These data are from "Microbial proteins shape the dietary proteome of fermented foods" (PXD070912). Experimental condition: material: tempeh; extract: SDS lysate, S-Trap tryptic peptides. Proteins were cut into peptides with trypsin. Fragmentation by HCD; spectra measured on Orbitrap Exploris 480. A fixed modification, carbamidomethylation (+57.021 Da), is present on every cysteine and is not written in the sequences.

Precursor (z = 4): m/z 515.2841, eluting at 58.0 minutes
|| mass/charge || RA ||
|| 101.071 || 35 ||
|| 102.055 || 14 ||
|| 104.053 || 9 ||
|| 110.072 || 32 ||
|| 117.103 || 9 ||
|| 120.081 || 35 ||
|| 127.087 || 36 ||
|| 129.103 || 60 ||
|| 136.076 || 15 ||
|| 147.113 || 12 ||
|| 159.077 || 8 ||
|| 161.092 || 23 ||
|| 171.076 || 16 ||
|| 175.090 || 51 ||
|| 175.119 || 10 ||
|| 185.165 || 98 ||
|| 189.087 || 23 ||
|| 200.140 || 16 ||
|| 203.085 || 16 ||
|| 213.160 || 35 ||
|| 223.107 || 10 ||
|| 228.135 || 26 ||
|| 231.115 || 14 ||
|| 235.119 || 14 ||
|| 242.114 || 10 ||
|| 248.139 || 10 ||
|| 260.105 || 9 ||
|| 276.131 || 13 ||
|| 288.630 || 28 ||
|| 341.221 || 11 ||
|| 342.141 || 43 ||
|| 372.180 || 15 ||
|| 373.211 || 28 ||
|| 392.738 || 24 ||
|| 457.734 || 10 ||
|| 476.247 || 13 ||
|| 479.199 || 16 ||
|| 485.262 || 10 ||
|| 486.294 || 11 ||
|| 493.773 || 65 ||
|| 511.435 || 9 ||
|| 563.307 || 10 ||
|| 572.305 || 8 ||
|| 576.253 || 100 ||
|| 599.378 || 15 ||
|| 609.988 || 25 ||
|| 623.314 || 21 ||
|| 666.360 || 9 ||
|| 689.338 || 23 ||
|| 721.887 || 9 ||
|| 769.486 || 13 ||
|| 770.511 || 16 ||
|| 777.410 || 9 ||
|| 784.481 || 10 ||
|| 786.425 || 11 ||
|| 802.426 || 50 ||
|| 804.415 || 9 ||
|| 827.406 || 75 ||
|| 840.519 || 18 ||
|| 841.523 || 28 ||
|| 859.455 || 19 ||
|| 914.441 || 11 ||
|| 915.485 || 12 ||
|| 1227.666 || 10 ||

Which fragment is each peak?
342.14: y3 +HAD | 479.20: y4 +H | 576.25: y5 +P | 288.63: y5^2 | 689.34: y6 +L | 802.43: y7 +L | 721.89: y13^2 | 859.46: y15^2 +FQ | 213.16: b2 +IV | 341.22: b3 +Q | 777.41: y14-17^2 | 563.31: b10-18^2 | 185.17: a2 | 372.18: internal-PHH | 485.26: internal-LPHH | 101.07: immonium Q | 110.07: immonium H | 120.08: immonium F

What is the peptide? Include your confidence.
IVQFQSKPNTILLPHHAD (confidence 99%)

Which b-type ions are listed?
b2 and b3.

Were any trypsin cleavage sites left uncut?
Missed sites: 0.